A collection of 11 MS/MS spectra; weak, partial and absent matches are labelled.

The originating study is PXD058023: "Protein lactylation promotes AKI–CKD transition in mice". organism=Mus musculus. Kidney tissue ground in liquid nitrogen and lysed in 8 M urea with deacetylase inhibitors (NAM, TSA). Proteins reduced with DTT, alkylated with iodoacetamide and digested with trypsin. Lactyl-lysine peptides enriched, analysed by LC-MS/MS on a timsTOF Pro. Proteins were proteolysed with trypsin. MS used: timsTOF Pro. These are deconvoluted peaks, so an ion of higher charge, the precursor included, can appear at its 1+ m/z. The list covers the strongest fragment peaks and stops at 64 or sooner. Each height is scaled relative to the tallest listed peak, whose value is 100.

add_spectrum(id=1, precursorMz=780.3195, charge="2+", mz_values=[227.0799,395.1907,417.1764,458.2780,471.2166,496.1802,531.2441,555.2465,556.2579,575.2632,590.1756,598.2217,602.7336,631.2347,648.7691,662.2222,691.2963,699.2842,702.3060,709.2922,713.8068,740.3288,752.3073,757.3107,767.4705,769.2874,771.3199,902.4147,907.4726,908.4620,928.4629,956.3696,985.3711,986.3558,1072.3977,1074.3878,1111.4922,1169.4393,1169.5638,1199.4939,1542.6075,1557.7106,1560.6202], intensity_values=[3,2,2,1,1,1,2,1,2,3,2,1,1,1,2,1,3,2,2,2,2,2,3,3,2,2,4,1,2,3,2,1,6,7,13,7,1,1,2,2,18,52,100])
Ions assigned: 985.3711 = y8, 1072.3977 = y9 +S, 575.2632 = b5, 1169.4393 = b10, 699.2842 = y11-H2O 2+, 471.2166 = b4-NH3, 771.3199 = precursor-H2O 2+
First choice: GSEK[hydroxyisobutyryl]SDDNSYDEK, low

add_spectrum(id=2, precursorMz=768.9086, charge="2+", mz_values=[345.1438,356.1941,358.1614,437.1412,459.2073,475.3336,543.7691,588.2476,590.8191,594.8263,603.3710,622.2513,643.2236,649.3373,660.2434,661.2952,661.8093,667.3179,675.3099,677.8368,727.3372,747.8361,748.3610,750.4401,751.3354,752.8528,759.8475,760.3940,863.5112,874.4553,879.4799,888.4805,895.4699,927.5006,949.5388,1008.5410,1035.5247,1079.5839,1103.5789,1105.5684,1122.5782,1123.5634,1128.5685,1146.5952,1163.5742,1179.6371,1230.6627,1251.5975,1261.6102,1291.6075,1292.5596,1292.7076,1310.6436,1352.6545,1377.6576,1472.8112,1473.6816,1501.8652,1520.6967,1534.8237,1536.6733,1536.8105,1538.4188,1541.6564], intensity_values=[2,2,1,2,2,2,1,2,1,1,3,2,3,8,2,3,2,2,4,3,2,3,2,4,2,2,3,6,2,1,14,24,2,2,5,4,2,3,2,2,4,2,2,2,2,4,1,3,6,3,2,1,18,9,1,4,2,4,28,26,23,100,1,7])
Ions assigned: 888.4805 = y7, 1035.5247 = y8 +M[Oxidation], 1163.5742 = y9 +Q, 1310.6436 = y10 +F, 649.3373 = b5, 874.4553 = b7 +PQ, 760.3940 = precursor-NH3 2+, 1536.8105 = precursor
First choice: LIFQM[Oxidation]PQNKTTK[Lactyl], very low or LIFQM[Oxidation]PQNK[Lactyl]TTK, very low
Same sequence; the site is what is uncertain.

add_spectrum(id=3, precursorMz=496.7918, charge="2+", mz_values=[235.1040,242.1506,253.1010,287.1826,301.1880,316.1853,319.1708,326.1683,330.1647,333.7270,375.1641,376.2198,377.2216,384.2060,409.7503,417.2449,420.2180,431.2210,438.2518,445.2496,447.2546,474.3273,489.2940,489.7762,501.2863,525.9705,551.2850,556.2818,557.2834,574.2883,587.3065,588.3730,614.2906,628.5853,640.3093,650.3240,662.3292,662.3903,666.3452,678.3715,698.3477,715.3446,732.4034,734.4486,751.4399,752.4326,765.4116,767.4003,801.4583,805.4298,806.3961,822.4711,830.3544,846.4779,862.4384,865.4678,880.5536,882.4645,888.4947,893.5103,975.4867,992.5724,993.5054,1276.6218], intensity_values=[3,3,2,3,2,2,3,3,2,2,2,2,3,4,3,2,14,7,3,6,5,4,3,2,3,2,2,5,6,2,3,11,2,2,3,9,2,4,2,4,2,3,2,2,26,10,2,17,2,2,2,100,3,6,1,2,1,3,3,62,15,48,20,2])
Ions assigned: 474.3273 = y3 +K[hydroxyisobutyryl]IK, 588.3730 = y4 +N, 751.4399 = y5 +Y, 376.2198 = y5 2+, 822.4711 = y6 +A, 893.5103 = y7 +A, 447.2546 = y7 2+, 242.1506 = b3 +VAA, 846.4779 = b7, 805.4298 = y6-NH3, 992.5724 = precursor
First choice: VAAYNK[hydroxyisobutyryl]IK, low or VAAYNKIK[hydroxyisobutyryl], very low
Same sequence; the site is what is uncertain.

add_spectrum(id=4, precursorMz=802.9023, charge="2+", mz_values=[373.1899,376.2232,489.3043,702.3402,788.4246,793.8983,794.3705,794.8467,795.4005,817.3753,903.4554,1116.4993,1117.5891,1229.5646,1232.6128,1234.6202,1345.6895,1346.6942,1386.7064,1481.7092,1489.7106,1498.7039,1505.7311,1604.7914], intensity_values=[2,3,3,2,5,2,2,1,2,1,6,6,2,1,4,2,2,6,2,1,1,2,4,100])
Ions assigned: 788.4246 = y8, 903.4554 = y9 +D, 1117.5891 = y10 +K[hydroxyisobutyryl], 1232.6128 = y11 +D, 1345.6895 = y12 +I, 1505.7311 = y13 +C[Carbamidomethyl], 373.1899 = b3 +VC[Carbamidomethyl]I, 702.3402 = b5 +DK[hydroxyisobutyryl], 817.3753 = b6 +D, 793.8983 = precursor-H2O 2+, 1604.7914 = precursor
First choice: VC[Carbamidomethyl]IDK[hydroxyisobutyryl]DSGDVAALR, low

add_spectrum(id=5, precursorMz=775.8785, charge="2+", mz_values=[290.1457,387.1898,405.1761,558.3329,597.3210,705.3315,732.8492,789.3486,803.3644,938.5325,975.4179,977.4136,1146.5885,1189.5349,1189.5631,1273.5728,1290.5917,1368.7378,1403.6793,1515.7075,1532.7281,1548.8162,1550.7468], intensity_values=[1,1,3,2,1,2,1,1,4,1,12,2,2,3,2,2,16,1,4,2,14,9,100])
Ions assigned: 290.1457 = y2 +DR, 405.1761 = y3 +D, 803.3644 = y7, 975.4179 = y9 +GD, 1189.5349 = y10 +K[hydroxyisobutyryl], 1290.5917 = y11 +T, 1403.6793 = y12 +L, 1146.5885 = b10, 1273.5728 = y11-NH3, 558.3329 = b4-H2O, 1550.7468 = precursor, 387.1898 = int. K[hydroxyisobutyryl]GD
First choice: FLTK[hydroxyisobutyryl]GDNNAVDDR, high
Monoisotopic mass: 1549.7372 Da | Intensity explained: 80%

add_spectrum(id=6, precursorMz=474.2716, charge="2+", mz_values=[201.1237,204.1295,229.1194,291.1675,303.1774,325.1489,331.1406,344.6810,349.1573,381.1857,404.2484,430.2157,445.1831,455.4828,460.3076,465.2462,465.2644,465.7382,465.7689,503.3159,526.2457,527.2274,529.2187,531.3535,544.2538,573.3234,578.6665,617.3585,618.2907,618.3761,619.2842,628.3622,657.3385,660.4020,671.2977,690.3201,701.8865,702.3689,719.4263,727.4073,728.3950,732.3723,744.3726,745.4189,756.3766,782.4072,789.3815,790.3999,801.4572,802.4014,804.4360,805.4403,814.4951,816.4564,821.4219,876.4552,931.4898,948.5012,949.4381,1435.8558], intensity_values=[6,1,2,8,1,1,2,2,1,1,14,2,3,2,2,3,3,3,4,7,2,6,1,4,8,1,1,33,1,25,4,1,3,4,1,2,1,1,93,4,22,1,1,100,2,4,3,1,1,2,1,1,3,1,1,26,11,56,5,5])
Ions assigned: 460.3076 = y3 +K[hydroxyisobutyryl]VK, 531.3535 = y4 +A, 618.3761 = y5 +S, 719.4263 = y6 +T, 229.1194 = b2 +DI, 702.3689 = b6, 814.4951 = y7-H2O, 201.1237 = a2, 465.2644 = precursor-H2O 2+, 465.7689 = precursor-NH3 2+
First choice: DITSAK[hydroxyisobutyryl]VK, high or DITSAKVK[hydroxyisobutyryl], very low
Same sequence; the site is what is uncertain.
Monoisotopic mass: 946.5335 Da | Intensity explained: 28%

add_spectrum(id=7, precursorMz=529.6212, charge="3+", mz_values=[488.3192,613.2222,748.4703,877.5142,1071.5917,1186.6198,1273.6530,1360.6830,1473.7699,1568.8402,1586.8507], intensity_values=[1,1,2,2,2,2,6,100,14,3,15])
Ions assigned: 488.3192 = y3 +VK[hydroxyisobutyryl]R, 748.4703 = y5 +FI, 877.5142 = y6 +E, 1071.5917 = y8 +GH, 1186.6198 = y9 +D, 1273.6530 = y10 +S, 1360.6830 = y11 +S, 1473.7699 = y12 +I, 1586.8507 = precursor
First choice: LISSDGHEFIVK[hydroxyisobutyryl]R, high
Monoisotopic mass: 1585.8464 Da | Intensity explained: 97%

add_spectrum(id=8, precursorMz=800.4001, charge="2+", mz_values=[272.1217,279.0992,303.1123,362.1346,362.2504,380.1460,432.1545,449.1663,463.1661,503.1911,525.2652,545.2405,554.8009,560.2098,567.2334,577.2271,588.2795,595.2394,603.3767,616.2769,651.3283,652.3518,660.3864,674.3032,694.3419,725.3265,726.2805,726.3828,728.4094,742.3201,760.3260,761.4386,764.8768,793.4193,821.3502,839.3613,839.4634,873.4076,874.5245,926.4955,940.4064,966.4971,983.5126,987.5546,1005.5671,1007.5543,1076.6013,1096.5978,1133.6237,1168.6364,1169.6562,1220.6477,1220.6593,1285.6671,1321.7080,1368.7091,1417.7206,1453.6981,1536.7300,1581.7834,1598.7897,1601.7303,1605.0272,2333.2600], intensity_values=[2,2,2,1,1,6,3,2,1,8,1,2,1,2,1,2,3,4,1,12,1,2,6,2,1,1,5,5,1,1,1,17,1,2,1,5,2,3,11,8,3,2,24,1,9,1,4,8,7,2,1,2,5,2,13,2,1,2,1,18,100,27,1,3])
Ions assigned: 603.3767 = y4, 660.3864 = y5 +G, 761.4386 = y6 +T, 874.5245 = y7 +L, 1005.5671 = y8 +M, 1076.6013 = y9 +A, 1133.6237 = y10 +G, 1220.6593 = y11 +S, 1321.7080 = y12 +T, 279.0992 = b2 +DY, 380.1460 = b3 +T, 595.2394 = b6 +SGA, 726.2805 = b7 +M, 839.3613 = b8 +L, 940.4064 = b9 +T, 1453.6981 = b13, 987.5546 = y8-H2O, 652.3518 = y12-H2O 2+, 362.1346 = b3-H2O, 449.1663 = b4-H2O, 577.2271 = b6-H2O, 821.3502 = b8-H2O
First choice: DYTSGAMLTGELK[hydroxyisobutyryl]K, high
Monoisotopic mass: 1598.7862 Da | Intensity explained: 29%

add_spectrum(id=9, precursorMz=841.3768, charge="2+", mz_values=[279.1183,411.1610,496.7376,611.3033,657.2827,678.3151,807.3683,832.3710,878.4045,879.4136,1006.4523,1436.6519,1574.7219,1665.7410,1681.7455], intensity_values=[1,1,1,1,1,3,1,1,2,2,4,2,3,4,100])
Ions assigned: 678.3151 = y5, 807.3683 = y6 +E, 878.4045 = y7 +A, 1006.4523 = y8 +Q, 1436.6519 = y11 +SEK[hydroxyisobutyryl], 832.3710 = precursor-H2O 2+, 1681.7455 = precursor
First choice: MNSEK[hydroxyisobutyryl]QAEEC[Carbamidomethyl]ITR, low

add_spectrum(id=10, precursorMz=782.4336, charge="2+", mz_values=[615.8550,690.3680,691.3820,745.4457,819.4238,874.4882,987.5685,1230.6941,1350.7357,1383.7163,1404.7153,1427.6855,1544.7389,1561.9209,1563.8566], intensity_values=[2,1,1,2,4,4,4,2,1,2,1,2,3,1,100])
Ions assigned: 745.4457 = y6, 874.4882 = y7 +E, 987.5685 = y8 +L, 1230.6941 = y10 +DK, 615.8550 = y10 2+, 819.4238 = b7, 1563.8566 = precursor
First choice: GYLDKLEPSK[Lactyl]ITK, very low or GYLDKLEPSKITK[Lactyl], very low
Same sequence; the site is what is uncertain.

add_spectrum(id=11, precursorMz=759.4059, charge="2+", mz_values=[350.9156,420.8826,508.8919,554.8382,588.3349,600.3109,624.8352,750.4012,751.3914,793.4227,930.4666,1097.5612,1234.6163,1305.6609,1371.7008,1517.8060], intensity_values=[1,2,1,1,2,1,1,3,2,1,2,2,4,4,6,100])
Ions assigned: 588.3349 = y6, 1097.5612 = y10, 1234.6163 = y11 +H, 1305.6609 = y12 +A, 793.4227 = b7, 930.4666 = b8 +H, 600.3109 = b11 2+ +PTA, 1371.7008 = b13 +AT, 750.4012 = precursor-H2O 2+, 1517.8060 = precursor
First choice: VIAHGK[Lactyl]DHPTAATK, moderate